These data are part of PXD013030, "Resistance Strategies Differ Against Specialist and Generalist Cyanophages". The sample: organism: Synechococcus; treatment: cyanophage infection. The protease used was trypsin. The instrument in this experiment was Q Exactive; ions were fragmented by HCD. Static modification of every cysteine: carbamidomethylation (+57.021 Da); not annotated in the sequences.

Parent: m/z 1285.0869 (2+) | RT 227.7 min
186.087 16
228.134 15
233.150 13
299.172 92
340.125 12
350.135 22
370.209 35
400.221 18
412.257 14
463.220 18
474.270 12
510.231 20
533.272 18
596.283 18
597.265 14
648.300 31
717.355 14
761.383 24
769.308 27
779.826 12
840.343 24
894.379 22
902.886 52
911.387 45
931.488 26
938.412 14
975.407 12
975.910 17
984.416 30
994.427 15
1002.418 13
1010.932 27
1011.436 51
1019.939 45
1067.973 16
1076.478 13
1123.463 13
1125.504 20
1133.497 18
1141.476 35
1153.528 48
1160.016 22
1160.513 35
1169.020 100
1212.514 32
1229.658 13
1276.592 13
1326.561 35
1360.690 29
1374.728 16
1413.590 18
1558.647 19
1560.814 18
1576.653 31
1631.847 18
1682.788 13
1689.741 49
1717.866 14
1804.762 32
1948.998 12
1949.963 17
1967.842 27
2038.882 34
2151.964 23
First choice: SN(deam)HGLSGDAATEANSYIDYAINALT (confidence 95%)
Modifications: deamidation on N2
Formula: C109H165N29O43
Mass error: -0.9 ppm
Stretches of unproven order: S1-H3, G4-L5, G7-D8, T11-E12, L24-T25
Peak annotations: 233.15 y2+, 340.13 b3+, 510.23 b5+, 597.27 b6+, 769.31 b8+, 840.34 b9+, 911.39 b10+, 1141.48 b12+, 1212.51 b13+, 1326.56 b14+, 1413.59 b15+, 1576.65 b16+, 1689.74 b17+, 1804.76 b18+, 902.89 b18++, 1967.84 b19+, 984.42 b19++, 2038.88 b20+, 1019.94 b20++, 2151.96 b21+, 1076.48 b21++, 1133.50 b22++, 1169.02 b23++, 400.22 y4-H2O+, 994.43 b11-H2O+, 1123.46 b12-H2O+, 1558.65 b16-H2O+, 779.83 b16-H2O++, 894.38 b18-NH3++, 975.41 b19-H2O++, 975.91 b19-NH3++, 1010.93 b20-H2O++, 1067.97 b21-NH3++, 1160.02 b23-H2O++, 1160.51 b23-NH3++, 186.09 int AN, 228.13 int IN, 299.17 int AIN, 350.14 int DYA, 370.21 int AINA, 412.26 int INAL, 463.22 int IDYA, 1011.44 b20-H2O++ iso1